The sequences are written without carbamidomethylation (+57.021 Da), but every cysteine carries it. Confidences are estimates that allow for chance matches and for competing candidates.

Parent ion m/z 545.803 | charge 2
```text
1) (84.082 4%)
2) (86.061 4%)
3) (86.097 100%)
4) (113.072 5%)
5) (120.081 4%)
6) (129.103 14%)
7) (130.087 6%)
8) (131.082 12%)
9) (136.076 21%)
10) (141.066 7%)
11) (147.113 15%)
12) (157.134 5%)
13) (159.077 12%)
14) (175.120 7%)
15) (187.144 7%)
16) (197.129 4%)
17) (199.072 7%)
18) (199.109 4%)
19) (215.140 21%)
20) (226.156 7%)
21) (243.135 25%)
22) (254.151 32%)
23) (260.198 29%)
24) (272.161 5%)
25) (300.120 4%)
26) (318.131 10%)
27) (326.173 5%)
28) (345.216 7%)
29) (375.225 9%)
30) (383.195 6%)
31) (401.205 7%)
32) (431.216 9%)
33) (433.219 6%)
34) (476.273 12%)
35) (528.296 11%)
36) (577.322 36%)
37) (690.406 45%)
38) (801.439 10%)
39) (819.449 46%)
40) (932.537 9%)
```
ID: GTIEITTDLK
Match confidence: near certain
Modified residues: none | Monoisotopic mass: 1089.5918 Da | Bond coverage: 8 of 9 | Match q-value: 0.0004 | Neutral mass: 1089.591 Da | Residues the ladder does not order: G1-T2
Ion assignments: 147.113 [y1+ +K]; 260.198 [y2+ +L]; 375.225 [y3+ +D]; 476.273 [y4+ +T]; 577.322 [y5+ +T]; 690.406 [y6+ +I]; 819.449 [y7+ +E]; 932.537 [y8+ +I]; 159.077 [b2+ +GT]; 272.161 [b3+ +I]; 401.205 [b4+ +E]; 129.103 [y1-H2O+]; 130.087 [y1-NH3+]; 801.439 [y7-H2O+]; 141.066 [b2-H2O+]; 254.151 [b3-H2O+]; 383.195 [b4-H2O+]; 131.082 [a2+]; 187.144 [internal TI-CO]; 197.129 [internal TI-H2O]; 215.140 [internal TI]; 243.135 [internal IE]; 300.120 [internal TTD-H2O]; 318.131 [internal TTD]; 431.216 [internal ITTD]; 84.082 [imm(K-NH3)]; 86.097 [imm(L/I)]

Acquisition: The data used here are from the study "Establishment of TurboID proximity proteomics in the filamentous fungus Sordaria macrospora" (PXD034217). Organism(s): Sordaria macrospora. Mycelium ground in liquid nitrogen, lysed, SDS-denatured; biotinylated proteins enriched on Strep-Tactin Sepharose, short SDS-PAGE, in-gel trypsin digest, C18 StageTips; nanoLC C18 50 cm, Q Exactive HF, HCD, label-free quantification (MaxQuant). Sample conditions: material: mycelium; medium: Sordaria Westergaard's medium with 50 nM biotin and 40 mg/L arginine; time: 4 days growth; treatment: biotin boost 10 µM, 30 min; extract: biotin affinity purification (Strep-Tactin). The digest was prepared with trypsin. For these measurements the instrument was Q Exactive HF. The peak lists were processed by MaxQuant, which moves fragments of known charge to their 1+ m/z.